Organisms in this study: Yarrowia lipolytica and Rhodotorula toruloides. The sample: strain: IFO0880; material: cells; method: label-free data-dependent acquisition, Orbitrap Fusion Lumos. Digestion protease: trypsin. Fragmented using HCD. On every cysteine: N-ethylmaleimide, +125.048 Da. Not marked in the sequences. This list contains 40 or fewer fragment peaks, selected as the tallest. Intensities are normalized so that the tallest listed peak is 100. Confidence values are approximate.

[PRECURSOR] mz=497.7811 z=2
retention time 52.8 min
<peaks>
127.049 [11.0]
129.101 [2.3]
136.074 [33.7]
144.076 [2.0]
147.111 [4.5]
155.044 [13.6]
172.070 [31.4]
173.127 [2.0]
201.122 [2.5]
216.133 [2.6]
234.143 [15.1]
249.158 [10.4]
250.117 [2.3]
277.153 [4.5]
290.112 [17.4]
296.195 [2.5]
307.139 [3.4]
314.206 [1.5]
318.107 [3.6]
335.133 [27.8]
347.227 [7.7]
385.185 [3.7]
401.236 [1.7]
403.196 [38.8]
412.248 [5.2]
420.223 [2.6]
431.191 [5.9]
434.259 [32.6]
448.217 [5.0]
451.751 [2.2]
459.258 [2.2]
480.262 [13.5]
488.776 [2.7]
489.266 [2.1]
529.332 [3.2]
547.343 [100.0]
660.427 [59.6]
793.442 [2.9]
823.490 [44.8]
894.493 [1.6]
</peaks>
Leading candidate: GNYIISLSK
Confidence: near certain, 99%
Backbone bonds with an ion: 7 of 8; Measured neutral mass: 993.548 Da
Assignments: {"y1-H2O": 129.101, "imm(Y)": 136.074, "a2": 144.076, "y1": 147.111, "b2-NH3": 155.044, "b2": 172.070, "internal-IS-CO": 173.127, "internal-IS": 201.122, "y2-H2O": 216.133, "y2": 234.143, "internal-YI-CO": 249.158, "internal-YI": 277.153, "internal-IIS-H2O": 296.195, "a3": 307.139, "internal-IIS": 314.206, "b3-NH3": 318.107, "b3": 335.133, "y3": 347.227, "internal-ISLS": 401.236, "y7^2+": 412.248, "a4": 420.223, "b4-NH3": 431.191, "y4": 434.259, "b4": 448.217, "parent-H2O^2+": 488.776, "parent-NH3^2+": 489.266, "y5-H2O": 529.332, "y5": 547.343, "y6": 660.427, "y7": 823.490}